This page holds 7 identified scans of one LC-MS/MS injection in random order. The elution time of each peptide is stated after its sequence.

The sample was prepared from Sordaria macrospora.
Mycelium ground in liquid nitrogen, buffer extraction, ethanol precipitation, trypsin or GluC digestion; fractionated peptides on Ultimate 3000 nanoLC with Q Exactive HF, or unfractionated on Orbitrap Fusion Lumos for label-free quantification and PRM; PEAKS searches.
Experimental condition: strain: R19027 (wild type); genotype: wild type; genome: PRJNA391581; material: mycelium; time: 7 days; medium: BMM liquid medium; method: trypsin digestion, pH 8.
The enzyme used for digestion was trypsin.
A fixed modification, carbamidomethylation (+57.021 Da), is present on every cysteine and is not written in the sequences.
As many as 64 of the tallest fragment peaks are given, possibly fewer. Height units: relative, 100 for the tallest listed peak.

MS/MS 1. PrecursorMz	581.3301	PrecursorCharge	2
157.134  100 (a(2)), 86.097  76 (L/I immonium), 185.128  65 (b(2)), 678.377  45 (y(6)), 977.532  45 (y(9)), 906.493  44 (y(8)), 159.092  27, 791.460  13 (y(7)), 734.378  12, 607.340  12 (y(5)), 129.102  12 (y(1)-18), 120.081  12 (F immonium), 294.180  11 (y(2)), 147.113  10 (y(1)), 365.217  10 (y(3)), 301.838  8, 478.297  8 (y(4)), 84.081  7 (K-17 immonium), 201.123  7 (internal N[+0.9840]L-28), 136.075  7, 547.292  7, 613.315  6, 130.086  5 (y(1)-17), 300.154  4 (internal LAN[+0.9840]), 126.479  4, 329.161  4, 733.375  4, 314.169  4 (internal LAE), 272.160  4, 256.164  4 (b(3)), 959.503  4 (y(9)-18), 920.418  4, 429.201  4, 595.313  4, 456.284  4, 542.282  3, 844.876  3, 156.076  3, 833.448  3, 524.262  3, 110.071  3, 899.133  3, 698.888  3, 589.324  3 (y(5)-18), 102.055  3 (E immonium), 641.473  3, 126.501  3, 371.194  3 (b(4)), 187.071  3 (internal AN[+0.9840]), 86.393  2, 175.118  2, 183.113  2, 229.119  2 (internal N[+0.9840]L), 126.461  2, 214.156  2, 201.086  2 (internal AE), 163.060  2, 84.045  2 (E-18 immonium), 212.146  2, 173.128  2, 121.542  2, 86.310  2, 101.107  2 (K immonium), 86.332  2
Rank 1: ALAN[+0.9840]LAELAFK
Chance of being right: 99%
Eluted at 72.9 min

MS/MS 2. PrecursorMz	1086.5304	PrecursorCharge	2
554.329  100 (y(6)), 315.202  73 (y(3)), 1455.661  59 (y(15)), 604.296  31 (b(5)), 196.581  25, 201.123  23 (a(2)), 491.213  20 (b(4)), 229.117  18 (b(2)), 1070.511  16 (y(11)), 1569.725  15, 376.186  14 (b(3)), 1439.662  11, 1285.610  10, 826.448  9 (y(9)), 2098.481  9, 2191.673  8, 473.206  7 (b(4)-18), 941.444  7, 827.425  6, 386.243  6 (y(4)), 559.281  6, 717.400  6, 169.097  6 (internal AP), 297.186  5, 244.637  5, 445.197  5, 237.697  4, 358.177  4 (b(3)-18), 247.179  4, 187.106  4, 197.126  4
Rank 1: N[+0.9840]LFDLLGNDVEDNSAPAAPAK
Chance of being right: 98%
Eluted at 99.4 min

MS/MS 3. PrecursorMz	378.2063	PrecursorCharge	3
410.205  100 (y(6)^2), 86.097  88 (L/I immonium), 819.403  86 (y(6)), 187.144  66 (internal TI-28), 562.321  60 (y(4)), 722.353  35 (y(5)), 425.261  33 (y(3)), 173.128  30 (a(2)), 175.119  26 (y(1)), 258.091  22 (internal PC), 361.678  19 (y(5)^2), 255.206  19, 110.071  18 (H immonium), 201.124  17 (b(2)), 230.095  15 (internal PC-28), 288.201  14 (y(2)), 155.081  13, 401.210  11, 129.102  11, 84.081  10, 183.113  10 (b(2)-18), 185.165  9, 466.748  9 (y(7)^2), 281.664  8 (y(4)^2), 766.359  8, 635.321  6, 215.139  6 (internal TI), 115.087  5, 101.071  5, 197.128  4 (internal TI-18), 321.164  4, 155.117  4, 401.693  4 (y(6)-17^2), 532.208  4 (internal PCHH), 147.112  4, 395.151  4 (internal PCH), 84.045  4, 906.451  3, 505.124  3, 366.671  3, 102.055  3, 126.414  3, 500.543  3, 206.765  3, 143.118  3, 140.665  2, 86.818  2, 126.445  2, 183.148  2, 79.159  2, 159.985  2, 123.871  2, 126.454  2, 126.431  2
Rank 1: VTIPCHHIR
Chance of being right: 99%
Eluted at 9.2 min

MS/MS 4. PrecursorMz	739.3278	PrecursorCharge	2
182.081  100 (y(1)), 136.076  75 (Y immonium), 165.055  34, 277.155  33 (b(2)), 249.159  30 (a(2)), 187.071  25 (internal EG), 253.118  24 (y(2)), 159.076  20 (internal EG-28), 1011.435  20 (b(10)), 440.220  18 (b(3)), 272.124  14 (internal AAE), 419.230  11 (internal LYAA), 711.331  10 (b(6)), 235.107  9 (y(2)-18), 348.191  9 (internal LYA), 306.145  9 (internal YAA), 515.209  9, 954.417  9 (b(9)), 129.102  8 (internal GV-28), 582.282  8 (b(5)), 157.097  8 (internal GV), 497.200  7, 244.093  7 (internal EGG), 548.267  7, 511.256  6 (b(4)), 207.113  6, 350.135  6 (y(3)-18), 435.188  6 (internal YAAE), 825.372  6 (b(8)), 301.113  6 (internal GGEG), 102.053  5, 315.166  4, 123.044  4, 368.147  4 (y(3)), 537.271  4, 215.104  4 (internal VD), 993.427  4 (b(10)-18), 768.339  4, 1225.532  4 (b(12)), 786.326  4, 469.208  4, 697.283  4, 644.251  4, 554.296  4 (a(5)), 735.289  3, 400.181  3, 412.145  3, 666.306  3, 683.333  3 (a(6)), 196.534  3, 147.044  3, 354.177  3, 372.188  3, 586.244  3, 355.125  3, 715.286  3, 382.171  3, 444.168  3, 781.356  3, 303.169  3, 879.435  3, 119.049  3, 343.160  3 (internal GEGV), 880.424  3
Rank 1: YLYAAEGGEGVDAY
Chance of being right: 99%
Eluted at 57.3 min

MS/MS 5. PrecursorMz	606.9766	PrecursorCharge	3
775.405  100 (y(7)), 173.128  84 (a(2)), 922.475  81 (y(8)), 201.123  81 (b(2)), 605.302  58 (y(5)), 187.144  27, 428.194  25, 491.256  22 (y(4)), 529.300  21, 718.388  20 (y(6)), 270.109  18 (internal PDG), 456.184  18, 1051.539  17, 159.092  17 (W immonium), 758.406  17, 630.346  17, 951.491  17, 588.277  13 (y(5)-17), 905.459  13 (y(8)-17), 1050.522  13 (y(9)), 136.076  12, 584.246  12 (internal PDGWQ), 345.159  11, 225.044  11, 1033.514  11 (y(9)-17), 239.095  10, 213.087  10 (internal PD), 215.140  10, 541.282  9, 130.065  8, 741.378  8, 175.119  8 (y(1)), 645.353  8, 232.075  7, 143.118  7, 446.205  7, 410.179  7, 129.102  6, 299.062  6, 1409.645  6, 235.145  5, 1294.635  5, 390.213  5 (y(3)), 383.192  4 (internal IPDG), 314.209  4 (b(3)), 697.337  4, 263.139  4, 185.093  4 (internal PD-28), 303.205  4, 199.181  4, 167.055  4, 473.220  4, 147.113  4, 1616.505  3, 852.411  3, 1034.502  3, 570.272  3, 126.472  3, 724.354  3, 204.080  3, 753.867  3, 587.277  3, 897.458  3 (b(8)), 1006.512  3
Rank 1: TVIPDGWQFGLNTNTR
Chance of being right: 99%
Eluted at 73.3 min

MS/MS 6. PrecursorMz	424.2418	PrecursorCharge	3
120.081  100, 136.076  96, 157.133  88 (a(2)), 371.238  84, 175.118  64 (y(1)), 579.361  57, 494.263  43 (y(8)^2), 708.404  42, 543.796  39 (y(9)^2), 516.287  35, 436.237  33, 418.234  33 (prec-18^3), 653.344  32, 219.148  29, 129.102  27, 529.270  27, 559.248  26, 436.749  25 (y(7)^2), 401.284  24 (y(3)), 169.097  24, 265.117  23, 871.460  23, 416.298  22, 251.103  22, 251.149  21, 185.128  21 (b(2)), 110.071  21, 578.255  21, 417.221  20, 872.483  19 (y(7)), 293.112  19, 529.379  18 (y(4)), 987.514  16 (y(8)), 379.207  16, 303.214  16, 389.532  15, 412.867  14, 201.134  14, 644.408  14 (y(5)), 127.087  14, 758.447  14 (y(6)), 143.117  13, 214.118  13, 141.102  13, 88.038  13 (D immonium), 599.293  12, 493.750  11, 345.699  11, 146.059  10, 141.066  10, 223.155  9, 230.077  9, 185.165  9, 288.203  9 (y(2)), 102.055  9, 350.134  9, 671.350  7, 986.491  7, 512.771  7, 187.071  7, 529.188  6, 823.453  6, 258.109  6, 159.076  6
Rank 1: ALVDNNDKLLR
Chance of being right: 99%
Eluted at 27.1 min

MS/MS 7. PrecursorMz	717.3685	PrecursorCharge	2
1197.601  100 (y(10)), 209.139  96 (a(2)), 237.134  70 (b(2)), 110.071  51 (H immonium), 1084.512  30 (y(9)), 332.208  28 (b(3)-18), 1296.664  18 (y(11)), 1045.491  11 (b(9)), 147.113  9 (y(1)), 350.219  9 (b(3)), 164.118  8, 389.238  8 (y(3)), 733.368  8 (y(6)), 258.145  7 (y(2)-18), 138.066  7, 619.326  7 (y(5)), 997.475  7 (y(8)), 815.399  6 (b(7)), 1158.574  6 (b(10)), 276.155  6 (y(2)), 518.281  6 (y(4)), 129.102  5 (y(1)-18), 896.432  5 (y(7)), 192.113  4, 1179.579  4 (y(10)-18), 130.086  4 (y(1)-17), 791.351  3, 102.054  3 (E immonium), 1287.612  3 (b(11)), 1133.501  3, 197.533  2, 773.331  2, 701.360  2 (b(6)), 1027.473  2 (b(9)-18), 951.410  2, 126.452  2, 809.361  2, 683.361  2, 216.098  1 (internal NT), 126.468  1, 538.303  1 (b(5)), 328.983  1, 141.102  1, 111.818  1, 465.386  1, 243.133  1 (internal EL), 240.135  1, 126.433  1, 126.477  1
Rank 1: HVLSTYNTELEK
Chance of being right: 99%
Eluted at 23.8 min